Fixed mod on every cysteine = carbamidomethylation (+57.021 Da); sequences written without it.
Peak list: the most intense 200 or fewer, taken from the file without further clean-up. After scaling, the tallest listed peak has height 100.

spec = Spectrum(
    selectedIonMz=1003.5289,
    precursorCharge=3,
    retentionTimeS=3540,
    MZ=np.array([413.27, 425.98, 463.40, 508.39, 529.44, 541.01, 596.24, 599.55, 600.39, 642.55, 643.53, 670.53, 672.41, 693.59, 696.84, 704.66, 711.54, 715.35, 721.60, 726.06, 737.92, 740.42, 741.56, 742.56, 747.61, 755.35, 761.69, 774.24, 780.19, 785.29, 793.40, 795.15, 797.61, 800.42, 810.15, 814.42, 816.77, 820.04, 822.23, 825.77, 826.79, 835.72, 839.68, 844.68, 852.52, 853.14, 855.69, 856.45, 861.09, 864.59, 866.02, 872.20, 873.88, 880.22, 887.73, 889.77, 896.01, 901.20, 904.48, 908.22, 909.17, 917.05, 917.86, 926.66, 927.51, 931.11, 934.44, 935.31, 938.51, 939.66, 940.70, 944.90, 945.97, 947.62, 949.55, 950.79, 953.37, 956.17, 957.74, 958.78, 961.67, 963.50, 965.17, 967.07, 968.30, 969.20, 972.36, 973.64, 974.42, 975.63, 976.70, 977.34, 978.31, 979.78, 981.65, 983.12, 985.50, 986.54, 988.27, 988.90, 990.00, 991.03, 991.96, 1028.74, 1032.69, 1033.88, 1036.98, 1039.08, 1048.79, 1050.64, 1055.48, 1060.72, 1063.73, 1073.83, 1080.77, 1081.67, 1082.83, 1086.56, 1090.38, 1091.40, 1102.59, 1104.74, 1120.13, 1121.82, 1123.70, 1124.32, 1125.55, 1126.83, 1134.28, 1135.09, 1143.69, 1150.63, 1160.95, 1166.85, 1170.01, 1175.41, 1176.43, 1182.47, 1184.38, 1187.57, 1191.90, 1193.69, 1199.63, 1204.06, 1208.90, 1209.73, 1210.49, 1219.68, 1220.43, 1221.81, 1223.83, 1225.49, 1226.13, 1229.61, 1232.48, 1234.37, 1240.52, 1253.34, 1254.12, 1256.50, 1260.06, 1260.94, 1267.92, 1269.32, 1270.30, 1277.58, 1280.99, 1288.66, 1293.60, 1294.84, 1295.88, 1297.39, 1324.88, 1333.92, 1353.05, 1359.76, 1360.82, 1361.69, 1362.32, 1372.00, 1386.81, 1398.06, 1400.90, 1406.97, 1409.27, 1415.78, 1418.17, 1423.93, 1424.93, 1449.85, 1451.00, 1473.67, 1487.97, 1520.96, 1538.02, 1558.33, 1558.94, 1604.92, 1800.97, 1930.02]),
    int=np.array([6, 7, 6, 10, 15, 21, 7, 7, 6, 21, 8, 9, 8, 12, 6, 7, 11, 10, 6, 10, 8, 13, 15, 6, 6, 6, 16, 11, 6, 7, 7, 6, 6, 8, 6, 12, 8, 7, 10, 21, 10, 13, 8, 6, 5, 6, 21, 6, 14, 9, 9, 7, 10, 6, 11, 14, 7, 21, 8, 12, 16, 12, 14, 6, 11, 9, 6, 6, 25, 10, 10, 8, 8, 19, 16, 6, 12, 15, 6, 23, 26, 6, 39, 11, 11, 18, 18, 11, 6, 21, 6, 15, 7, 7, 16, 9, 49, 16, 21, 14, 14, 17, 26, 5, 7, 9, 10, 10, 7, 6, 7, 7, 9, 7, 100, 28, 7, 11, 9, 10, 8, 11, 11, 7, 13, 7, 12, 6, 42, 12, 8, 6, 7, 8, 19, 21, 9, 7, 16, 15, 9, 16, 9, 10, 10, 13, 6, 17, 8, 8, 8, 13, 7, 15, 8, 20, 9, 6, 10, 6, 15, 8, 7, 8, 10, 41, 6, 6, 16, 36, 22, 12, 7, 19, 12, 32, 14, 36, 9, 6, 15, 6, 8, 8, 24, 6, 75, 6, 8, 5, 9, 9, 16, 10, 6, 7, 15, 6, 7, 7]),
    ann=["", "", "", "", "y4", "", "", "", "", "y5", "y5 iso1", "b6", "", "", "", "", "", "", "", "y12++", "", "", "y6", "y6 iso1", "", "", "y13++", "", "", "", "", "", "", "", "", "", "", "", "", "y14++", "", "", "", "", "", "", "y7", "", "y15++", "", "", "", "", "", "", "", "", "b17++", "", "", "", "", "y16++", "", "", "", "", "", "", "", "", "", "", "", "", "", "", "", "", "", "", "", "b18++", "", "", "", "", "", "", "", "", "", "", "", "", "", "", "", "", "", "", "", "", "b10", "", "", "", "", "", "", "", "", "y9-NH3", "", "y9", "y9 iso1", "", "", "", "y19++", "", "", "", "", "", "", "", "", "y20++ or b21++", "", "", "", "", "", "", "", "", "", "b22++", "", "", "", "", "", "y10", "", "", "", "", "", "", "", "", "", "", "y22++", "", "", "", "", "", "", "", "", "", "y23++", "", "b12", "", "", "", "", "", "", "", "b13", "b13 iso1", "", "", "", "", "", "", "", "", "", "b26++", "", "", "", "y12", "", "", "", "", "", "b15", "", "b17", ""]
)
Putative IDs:
1. NNILSQASQ(+0.98)AM(+15.99)LAQANQQPQNVLQLLR	low
2. NNILSQ(+0.98)ASQAM(+15.99)LAQANQQPQNVLQLLR	very low
3. N(+0.98)NILSQASQAM(+15.99)LAQANQQPQNVLQLLR	very low
4. NN(+0.98)ILSQASQAM(+15.99)LAQANQQPQNVLQLLR	very low
The peaks do not settle the modification site.
Protein match: Flagellin (hag, P02968)

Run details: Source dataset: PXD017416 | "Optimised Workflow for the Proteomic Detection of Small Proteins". Sample: Bacillus subtilis subsp. subtilis str. 168. Recorded for this sample: strain: 168 trp+; material: cells (intracellular proteins); extract: Lys-C digest; method: LTQ Orbitrap Elite, CID. Fragmented using CID. Fragment m/z values are accurate only to about 0.5.